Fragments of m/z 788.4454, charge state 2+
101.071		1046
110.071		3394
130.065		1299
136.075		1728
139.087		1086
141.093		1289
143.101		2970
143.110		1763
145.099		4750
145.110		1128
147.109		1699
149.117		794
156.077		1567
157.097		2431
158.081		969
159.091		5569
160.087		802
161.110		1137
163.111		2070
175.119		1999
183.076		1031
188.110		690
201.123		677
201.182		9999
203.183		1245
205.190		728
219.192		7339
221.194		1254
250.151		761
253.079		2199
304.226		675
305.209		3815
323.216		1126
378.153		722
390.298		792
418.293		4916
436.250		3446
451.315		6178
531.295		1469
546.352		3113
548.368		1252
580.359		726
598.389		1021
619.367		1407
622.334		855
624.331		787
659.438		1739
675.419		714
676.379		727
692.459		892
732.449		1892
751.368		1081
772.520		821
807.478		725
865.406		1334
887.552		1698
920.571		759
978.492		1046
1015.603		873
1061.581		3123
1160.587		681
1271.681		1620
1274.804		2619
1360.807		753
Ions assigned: 451.315 = y1 +K(+304.21), 598.389 = y2 +F, 436.250 = b1 +(+304.21)-M, 622.334 = b2 +W, 751.368 = b3 +E, 865.406 = b4 +N, 978.492 = b5 +L, 159.091 = immonium W, 305.209 = tag ion
Ranking: {"(+304.21)-MWENLFK(+304.21)": "near certain, 98%"}
Modified residues: an iTRAQ 8-plex tag on the N-terminus and an iTRAQ 8-plex tag on K7
Molecular formula: C60[13C]14H114N16[15N]2O17S
Theoretical neutral mass: 1574.8740 Da
Mass error: +1.4 ppm
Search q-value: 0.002
Taxon: Penaeus vannamei

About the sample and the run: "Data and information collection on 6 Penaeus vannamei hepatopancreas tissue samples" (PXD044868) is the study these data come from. Derived from Penaeus vannamei. Conditions of this sample: material: hepatopancreas; treatment: white spot syndrome virus infection; time: 12 h post infection. Cleavage enzyme: trypsin. MS/MS acquired on Q Exactive HF.